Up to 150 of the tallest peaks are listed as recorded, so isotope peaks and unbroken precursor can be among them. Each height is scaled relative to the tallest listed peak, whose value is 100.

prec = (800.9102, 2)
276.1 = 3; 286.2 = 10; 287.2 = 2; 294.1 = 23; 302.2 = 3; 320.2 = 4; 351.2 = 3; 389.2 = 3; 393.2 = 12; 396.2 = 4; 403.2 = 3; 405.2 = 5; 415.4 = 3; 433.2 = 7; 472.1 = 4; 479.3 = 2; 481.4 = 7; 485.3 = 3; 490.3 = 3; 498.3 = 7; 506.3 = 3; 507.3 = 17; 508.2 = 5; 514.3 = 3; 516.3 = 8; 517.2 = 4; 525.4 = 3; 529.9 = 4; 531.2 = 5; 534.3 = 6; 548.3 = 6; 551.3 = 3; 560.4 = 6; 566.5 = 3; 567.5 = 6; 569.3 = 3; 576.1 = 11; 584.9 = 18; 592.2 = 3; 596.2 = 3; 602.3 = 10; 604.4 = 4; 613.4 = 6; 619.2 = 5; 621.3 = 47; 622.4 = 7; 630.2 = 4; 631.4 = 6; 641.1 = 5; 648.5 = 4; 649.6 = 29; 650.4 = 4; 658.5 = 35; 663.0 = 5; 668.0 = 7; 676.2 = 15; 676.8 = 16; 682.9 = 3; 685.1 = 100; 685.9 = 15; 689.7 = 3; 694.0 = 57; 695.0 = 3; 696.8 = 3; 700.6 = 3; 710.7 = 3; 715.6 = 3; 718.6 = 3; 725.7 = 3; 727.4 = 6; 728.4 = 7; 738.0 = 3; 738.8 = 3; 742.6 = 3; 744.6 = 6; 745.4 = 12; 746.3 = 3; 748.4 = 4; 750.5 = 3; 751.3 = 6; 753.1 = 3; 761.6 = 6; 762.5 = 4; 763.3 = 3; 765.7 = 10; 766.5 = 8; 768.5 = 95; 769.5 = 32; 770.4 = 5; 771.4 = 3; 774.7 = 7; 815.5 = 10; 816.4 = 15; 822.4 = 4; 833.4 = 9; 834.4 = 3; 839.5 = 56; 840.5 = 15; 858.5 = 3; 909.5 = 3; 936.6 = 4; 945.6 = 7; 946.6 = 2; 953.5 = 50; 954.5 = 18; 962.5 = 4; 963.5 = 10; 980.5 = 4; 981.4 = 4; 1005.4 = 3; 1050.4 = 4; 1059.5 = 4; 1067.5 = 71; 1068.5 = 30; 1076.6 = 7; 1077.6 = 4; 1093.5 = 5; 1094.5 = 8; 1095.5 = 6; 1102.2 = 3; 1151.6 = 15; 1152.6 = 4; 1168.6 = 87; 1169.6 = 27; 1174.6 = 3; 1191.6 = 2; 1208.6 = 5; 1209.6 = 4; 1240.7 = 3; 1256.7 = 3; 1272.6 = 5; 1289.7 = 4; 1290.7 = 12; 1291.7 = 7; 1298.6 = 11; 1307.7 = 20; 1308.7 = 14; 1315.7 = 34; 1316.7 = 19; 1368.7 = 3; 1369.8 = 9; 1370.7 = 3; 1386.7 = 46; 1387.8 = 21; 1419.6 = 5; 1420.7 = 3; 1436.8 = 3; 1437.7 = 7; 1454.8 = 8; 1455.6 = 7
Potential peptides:
1. TIAFTNNAFNNVFK (very strong)
Formula: C74H109N19O21 | Monoisotopic mass: 1599.8045 Da | Precursor error: +0.8 ppm | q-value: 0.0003 | Organism: Mesomycoplasma hyopneumoniae | Observed mass: 1599.806 Da | Order taken from the database: T1-I2
Fragment annotation:
  286.2 b3
  294.1 y2
  393.2 y3
  433.2 b4
  490.3 y4-NH3
  506.3 a5
  507.3 y4
  508.2 y4 isotope
  516.3 b5-H2O
  534.3 b5
  584.9 y10++
  621.3 y5
  622.4 y5 isotope
  630.2 b6-H2O
  631.4 b6-NH3
  658.5 y11++
  694.0 y12++
  745.4 b7-NH3
  746.3 b7-NH3 isotope
  751.3 y6-NH3
  768.5 y6
  769.5 y6 isotope
  815.5 b8-H2O
  816.4 b8-NH3
  822.4 y7-NH3
  833.4 b8
  834.4 b8 isotope
  839.5 y7
  840.5 y7 isotope
  953.5 y8
  954.5 y8 isotope
  962.5 b9-H2O
  963.5 b9-NH3
  980.5 b9
  1067.5 y9
  1068.5 y9 isotope
  1076.6 b10-H2O
  1094.5 b10
  1095.5 b10 isotope
  1151.6 y10-NH3
  1152.6 y10-NH3 isotope
  1168.6 y10
  1169.6 y10 isotope
  1191.6 b11-NH3
  1208.6 b11
  1209.6 b11 isotope
  1289.7 b12-H2O
  1290.7 b12-NH3
  1291.7 b12-NH3 isotope
  1298.6 y11-NH3
  1307.7 b12
  1308.7 b12 isotope
  1315.7 y11
  1316.7 y11 isotope
  1368.7 y12-H2O
  1386.7 y12
  1387.8 y12 isotope
  1436.8 b13-H2O
  1437.7 b13-NH3
  1454.8 b13
  1455.6 b13 isotope

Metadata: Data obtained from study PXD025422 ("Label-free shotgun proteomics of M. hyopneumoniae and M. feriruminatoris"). The study covers Mesomycoplasma hyopneumoniae 232 and Mycoplasma feriruminatoris. The sample: strain: 232; material: cells; medium: Hayflick medium without glucose with 0.5% sodium pyruvate; time: 48 h growth. The proteins were cleaved with trypsin. Instrument and fragmentation method: LTQ Orbitrap Velos, CID. Expect fragment mass errors of up to 0.5 m/z.